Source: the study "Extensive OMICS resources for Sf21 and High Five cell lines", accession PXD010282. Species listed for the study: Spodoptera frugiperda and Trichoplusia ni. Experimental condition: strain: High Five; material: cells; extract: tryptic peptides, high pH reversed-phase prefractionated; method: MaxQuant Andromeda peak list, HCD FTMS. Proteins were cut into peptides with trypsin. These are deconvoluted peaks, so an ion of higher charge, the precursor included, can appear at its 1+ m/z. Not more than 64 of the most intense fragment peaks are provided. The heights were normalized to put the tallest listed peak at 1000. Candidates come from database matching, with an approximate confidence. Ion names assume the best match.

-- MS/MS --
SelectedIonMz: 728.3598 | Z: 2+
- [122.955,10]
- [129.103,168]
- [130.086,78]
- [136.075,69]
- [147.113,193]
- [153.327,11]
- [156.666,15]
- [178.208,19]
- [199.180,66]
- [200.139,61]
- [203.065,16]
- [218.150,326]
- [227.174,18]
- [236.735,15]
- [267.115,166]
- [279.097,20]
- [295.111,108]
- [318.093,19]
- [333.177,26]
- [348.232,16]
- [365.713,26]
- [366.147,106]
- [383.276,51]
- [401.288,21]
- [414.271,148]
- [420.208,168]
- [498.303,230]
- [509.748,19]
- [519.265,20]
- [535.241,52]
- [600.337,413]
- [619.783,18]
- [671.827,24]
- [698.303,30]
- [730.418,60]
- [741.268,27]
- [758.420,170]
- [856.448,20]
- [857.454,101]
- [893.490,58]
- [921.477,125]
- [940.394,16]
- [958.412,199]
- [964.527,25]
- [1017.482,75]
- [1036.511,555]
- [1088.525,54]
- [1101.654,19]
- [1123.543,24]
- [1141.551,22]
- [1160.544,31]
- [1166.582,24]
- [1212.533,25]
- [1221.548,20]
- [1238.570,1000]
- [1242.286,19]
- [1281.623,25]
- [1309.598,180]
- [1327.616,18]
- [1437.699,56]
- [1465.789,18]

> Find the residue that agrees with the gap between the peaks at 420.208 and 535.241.
Gap: 115.033 | Match: aspartate (D) | Residue mass: 115.027

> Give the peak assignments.
147.113 y1 +K | 218.150 y2 +A | 333.177 y3 +D | 420.208 y4 +S | 535.241 y5 +D | 698.303 y6 +Y | 958.412 y8 +PY | 671.827 y11²⁺ +IRD | 227.174 b2 +II | 383.276 b3 +R | 498.303 b4 +D | 758.420 b6 +PY | 921.477 b7 +Y | 1036.511 b8 +D | 1123.543 b9 +S | 1238.570 b10 +D | 619.783 b10²⁺ | 1309.598 b11 +A | 129.103 y1-H2O | 130.086 y1-NH3 | 200.139 y2-H2O | 940.394 y8-H2O | 1212.533 y10-NH3 | 509.748 b8-H2O²⁺ | 1221.548 b10-NH3 | 199.180 a2 | 893.490 a7 | 203.065 DS internal | 279.097 YD internal | 318.093 DSD internal | 741.268 PYYDSD internal | 136.075 immonium Y

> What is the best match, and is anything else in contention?
IIRDPYYDSDAK (0.99)

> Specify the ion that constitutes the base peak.
The ion b10 gives the peak at m/z 1238.570; it corresponds to the first 10 residues (IIRDPYYDSD), charge 1+.

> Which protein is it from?
Low molecular weight phosphotyrosine protein phosphatase (SFRICE_005399, A0A2H1VVE0, Spodoptera frugiperda), residues 124 to 135 (not unique: other genes encoding it, 2).